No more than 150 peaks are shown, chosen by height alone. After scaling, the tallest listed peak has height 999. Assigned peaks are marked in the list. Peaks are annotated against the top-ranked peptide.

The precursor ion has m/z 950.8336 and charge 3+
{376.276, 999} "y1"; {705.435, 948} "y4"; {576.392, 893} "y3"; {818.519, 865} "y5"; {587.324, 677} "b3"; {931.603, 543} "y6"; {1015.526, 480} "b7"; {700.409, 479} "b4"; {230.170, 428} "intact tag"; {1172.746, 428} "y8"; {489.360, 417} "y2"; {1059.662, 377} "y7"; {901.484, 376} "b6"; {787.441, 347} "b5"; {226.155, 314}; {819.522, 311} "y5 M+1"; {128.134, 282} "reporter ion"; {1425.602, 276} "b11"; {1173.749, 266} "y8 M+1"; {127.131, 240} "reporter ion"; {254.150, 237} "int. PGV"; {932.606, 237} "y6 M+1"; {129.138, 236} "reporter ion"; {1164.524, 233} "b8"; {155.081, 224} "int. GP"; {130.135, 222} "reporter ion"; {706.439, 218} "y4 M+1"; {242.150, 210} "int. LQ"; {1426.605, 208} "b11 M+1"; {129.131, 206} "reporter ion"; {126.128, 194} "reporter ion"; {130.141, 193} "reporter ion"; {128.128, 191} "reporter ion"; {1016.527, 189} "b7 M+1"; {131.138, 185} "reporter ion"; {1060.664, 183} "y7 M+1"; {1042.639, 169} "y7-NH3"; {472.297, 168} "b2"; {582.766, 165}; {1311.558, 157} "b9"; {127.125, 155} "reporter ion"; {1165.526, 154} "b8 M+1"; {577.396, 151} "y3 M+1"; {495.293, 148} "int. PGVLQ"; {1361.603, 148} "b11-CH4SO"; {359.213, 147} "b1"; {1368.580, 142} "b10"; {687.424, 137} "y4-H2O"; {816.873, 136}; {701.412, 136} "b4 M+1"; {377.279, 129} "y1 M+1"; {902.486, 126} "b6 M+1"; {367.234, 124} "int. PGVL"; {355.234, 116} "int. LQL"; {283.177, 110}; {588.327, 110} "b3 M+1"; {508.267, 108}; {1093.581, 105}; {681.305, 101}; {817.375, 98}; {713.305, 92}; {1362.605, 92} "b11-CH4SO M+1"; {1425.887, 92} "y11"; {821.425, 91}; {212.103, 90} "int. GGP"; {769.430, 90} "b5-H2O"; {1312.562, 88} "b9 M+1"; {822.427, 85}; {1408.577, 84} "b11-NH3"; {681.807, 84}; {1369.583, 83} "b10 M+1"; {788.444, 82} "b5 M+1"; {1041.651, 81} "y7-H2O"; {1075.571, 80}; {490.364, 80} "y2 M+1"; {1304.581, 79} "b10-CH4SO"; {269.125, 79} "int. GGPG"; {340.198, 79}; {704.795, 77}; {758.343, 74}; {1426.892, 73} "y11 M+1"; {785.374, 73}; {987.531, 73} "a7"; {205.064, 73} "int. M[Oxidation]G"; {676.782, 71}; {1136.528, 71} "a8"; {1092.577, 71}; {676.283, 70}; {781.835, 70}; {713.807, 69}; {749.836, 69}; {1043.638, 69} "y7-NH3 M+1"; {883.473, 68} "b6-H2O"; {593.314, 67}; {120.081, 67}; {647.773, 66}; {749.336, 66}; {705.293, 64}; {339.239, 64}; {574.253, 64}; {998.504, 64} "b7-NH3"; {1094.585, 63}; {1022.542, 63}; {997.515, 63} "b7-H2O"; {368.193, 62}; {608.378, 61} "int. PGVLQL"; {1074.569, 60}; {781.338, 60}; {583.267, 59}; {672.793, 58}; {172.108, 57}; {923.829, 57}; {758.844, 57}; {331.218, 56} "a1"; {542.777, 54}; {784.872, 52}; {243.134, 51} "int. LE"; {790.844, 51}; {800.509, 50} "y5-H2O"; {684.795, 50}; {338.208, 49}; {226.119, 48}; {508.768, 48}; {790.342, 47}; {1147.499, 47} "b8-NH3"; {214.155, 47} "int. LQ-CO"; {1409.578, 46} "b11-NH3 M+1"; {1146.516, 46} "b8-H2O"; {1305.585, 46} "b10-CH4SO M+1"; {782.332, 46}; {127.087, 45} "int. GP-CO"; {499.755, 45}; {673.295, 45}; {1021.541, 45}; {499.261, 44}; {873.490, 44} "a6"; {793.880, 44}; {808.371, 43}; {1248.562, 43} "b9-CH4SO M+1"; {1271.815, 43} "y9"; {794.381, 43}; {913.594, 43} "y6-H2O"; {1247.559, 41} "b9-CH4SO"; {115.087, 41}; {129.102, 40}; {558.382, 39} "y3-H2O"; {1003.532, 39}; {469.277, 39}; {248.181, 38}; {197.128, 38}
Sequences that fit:
#1 [TMT6plex]-ELDLSNNC[Methylthio]M[Oxidation]GGPGVLQLLESLK[TMT6plex] (very strong, 99%)
PTMs: a TMT 6/10/11-plex tag on the N-terminus, methylthio (MMTS) blocking on C8, oxidation on M9 and a TMT 6/10/11-plex tag on K22
Theoretical neutral mass: 2849.4743 Da
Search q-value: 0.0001
Species: Mus musculus
Precursor neutral mass: 2849.479 Da

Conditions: Sampled organism(s): Mus musculus. Recorded for this sample: strain: C57BL/6J; material: quadriceps muscle; extract: TiO2 phosphopeptide enrichment (acetyl-lysine flow-through); sex: male; mixed groups: young, aged, aged + Corylin, pooled reference. The peptides come from proteins digested with trypsin. Instrument of acquisition: Orbitrap Fusion Lumos.